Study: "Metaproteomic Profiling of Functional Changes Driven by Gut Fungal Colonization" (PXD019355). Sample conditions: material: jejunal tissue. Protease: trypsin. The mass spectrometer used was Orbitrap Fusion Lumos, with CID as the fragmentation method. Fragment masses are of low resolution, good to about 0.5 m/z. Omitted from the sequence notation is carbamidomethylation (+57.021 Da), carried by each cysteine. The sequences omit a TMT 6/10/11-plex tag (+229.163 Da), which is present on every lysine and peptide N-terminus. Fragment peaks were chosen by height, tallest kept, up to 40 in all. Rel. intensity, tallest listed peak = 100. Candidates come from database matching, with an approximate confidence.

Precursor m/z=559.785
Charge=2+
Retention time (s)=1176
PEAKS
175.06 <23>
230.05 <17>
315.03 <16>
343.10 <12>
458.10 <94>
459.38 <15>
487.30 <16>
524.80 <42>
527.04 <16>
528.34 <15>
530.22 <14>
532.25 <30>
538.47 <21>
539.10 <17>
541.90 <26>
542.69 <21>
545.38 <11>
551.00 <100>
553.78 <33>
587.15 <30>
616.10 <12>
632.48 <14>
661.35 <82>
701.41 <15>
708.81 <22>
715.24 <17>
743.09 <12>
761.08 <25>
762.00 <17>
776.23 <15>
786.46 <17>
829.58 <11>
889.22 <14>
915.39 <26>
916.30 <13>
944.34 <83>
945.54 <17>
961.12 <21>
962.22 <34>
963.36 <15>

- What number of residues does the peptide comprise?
  The peptide has 7 residues.

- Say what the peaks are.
  y1 = 175.06 | y4 = 532.25 | y5 = 661.35 | y6 = 776.23 | b1 = 343.10 | b2 = 458.10 | b3 = 587.15 | b4 = 701.41 | b6 = 944.34 | a1 = 315.03 | precursor-H2O++ = 551.00 | b6 isotope = 945.54

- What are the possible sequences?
  1. IDENQDR [99%]

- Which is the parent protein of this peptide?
  Cytosolic non-specific dipeptidase (Cndp2, Q9D1A2), residues 11 to 17.

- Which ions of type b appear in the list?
  b1, b2, b3, b4 and b6.